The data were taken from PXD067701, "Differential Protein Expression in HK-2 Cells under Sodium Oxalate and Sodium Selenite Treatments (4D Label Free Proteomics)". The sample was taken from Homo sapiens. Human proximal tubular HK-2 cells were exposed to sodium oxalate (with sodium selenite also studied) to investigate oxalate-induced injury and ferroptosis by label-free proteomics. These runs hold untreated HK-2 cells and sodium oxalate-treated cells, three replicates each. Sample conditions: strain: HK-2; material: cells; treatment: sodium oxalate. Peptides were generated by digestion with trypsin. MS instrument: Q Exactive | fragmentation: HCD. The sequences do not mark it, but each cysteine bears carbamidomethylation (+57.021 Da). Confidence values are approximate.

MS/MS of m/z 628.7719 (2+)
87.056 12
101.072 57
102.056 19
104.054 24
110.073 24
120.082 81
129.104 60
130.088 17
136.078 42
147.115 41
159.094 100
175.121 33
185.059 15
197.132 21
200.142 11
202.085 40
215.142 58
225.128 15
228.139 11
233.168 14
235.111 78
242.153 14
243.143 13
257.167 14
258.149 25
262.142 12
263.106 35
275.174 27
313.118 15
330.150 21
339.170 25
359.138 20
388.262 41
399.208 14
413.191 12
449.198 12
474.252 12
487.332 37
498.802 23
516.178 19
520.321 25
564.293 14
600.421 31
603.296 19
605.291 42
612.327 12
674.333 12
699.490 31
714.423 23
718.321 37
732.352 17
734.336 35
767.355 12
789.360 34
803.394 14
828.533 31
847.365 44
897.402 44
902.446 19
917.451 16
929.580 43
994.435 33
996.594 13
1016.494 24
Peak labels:
ion	m/z
y_1+ +R	175.121
y_4+ +NGQ	474.252
y_5+ +E	603.296
y_6+ +D	718.321
y_7+ +E	847.365
y_8+ +F	994.435
b_2+ +DF	263.106
a_2+	235.111
imm(N)	87.056
imm(Q)	101.072
imm(E)	102.056
imm(F)	120.082
First choice: DFFEDENGQR (prob. 90%)
Mass error: +14.9 ppm; Explained intensity: 26%; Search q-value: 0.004; Source protein: Fatty acid CoA ligase Acsl3 (ACSL3, O95573); Position in protein: 549-558; Organism: Homo sapiens; Neutral mass: 1255.529 Da; Termini: one end was not made by the enzyme